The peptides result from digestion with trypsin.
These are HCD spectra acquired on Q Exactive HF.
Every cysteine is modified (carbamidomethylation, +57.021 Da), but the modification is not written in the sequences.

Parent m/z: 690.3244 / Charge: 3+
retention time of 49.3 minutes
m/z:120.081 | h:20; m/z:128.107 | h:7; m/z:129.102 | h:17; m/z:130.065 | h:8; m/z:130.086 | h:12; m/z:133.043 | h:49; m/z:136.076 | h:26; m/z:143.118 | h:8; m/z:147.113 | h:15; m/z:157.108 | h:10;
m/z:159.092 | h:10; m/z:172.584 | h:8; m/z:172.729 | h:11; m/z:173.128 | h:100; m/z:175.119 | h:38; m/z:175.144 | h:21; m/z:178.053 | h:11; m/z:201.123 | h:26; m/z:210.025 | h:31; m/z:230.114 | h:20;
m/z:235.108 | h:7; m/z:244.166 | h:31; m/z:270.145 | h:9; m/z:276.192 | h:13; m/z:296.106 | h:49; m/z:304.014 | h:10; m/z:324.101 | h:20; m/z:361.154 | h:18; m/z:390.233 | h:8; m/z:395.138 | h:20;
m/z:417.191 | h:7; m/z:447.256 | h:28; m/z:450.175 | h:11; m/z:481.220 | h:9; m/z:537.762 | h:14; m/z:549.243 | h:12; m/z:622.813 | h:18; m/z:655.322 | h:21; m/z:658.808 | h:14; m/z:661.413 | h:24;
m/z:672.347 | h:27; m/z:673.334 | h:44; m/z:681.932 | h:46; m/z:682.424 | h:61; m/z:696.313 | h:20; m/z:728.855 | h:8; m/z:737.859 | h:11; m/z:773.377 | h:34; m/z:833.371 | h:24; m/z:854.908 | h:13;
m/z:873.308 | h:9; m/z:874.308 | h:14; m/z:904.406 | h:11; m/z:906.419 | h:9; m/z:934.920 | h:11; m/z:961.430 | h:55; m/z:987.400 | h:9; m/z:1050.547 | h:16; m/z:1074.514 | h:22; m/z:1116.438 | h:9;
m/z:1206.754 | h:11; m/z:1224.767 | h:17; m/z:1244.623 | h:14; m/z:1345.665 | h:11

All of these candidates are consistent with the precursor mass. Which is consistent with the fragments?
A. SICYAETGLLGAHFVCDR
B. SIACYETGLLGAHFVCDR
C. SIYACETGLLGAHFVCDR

A. Series b and y, matched ions: 21 for A, 18 for B and 18 for C.

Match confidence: 0.99
Fragment matches:
  120.081 imm F
  133.043 imm C(cam)
  136.076 imm Y
  157.108 y1-H2O
  173.128 a2
  175.119 y1
  201.123 b2
  235.108 int(YA)
  296.106 int(CY-CO)
  324.101 int(CY)
  361.154 b3
  395.138 int(CYA)
  417.191 y6++
  450.175 y3
  481.220 y8++
  537.762 y9++
  549.243 y4
  622.813 y11++
  673.334 y12++
  696.313 y5
  728.855 y13-H2O++
  737.859 y13++
  773.377 y14++
  833.371 y6
  854.908 y15++
  904.406 y7
  934.920 y16++
  961.430 y8
  1074.514 y9
  1244.623 y11
  1345.665 y12